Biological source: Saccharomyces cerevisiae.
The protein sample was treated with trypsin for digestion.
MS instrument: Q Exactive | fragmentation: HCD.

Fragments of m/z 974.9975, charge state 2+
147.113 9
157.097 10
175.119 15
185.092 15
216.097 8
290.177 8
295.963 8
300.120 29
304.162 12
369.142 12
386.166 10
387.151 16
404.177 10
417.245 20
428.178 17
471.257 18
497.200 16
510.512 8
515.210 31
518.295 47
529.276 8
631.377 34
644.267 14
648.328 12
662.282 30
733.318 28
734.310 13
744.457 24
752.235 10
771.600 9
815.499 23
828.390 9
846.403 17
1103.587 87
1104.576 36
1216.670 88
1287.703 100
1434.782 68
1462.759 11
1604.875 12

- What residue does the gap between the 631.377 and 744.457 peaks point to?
  The interval measures 113.080 and matches leucine or isoleucine (L/I), residue mass 113.084.

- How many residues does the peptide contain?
  17 amino acid residues.

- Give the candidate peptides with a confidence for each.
  SPDSQFALQC[+57.0215]ALLTLER
ID confidence: 99%

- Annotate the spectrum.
  a2	157.10
y1	175.12
b2	185.09
internal-SQ	216.10
b3	300.12
y2	304.16
b4-H2O	369.14
b4	387.15
y3	417.25
internal-PDSQ	428.18
b5-H2O	497.20
b5	515.21
y4	518.30
y5	631.38
b6-H2O	644.27
b6	662.28
b7	733.32
y6	744.46
y7	815.50
b8-H2O	828.39
b8	846.40
y9	1103.59
y10	1216.67
y11	1287.70
y12	1434.78

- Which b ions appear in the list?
  b2, b3, b4, b5, b6, b7 and b8.

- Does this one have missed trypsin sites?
  It has none.